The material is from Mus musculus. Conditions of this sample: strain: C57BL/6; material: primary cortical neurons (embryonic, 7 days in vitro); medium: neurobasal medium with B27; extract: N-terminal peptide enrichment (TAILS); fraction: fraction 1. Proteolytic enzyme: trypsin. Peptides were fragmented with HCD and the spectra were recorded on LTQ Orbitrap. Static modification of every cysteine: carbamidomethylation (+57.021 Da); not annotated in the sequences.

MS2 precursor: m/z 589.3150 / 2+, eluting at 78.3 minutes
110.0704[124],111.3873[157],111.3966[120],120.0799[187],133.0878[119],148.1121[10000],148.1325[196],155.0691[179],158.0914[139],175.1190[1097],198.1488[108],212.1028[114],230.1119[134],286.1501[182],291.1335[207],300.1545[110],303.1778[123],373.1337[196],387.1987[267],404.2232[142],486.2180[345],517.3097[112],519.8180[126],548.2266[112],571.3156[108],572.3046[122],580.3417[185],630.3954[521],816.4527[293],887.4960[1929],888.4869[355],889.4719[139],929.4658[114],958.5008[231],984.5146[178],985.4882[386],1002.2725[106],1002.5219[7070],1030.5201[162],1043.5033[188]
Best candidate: (+28.03)-FDAGELITQR (0.90)
Modifications: dimethylation on the N-terminus | Elemental formula: C52H84N14O17 | Mass error: +1.3 ppm | Bond coverage: 8 of 9 | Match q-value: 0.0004 | Order taken from the database: G4-E5
What each peak is: y1 175.1190 | y2 303.1778 | y3 404.2232 | y4 517.3097 | y5 630.3954 | y7 816.4527 | y8 887.4960 | y9 1002.5219 | b2 291.1335 | y1-NH3 158.0914 | y2-NH3 286.1501 | y3-NH3 387.1987 | y9-H2O 984.5146 | a1 148.1121 | TQ-H2O internal 212.1028 | TQ internal 230.1119 | GEL internal 300.1545 | DAGE internal 373.1337 | imm F 120.0799